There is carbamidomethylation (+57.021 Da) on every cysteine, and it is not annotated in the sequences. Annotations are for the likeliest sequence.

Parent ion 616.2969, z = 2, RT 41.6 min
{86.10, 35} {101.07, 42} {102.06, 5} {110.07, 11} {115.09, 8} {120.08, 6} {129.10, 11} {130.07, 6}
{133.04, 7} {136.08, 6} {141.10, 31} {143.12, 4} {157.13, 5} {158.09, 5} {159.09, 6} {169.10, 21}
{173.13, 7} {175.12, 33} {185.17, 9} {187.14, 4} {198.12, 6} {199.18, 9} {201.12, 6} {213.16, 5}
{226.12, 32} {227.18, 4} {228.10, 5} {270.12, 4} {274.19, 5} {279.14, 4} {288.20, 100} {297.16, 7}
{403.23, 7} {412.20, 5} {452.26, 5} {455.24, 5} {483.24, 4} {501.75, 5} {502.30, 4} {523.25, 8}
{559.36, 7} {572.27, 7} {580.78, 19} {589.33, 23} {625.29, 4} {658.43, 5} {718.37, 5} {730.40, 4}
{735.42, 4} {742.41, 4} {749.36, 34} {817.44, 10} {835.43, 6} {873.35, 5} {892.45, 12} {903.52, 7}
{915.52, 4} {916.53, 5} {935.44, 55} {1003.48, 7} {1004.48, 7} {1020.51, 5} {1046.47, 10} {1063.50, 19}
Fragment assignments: 86.10 imm(L/I), 101.07 imm(Q), 133.04 imm(C(cam)), 141.10 a2, 158.09 y1-NH3, 159.09 imm(W), 169.10 b2, 175.12 y1, 198.12 PQ-CO internal, 226.12 PQ internal, 279.14 b3-H2O, 288.20 y2, 297.16 b3, 403.23 y3, 412.20 PQW internal, 455.24 a4, 483.24 b4, 502.30 y4, 523.25 y8-H2O^2+, 572.27 y9-NH3^2+, 580.78 y9^2+, 589.33 y5, 749.36 y6, 935.44 y7, 1046.47 y8-NH3, 1063.50 y8
Best match: APQWCSVDLR
Chance of being right: 0.99
Modifications: only the fixed ones | Molecular formula: C53H82N16O16S | Calculated monoisotopic mass: 1230.5815 Da | From protein: 2-isopropylmalate synthase (leuA, Q0RDJ1) | Residues the ladder does not order: none

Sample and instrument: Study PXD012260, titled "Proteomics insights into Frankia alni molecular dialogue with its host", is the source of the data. The sample comes from Frankia alni ACN14a. Sample conditions: strain: ACN14a. The digest was prepared with trypsin. The data come from Q Exactive.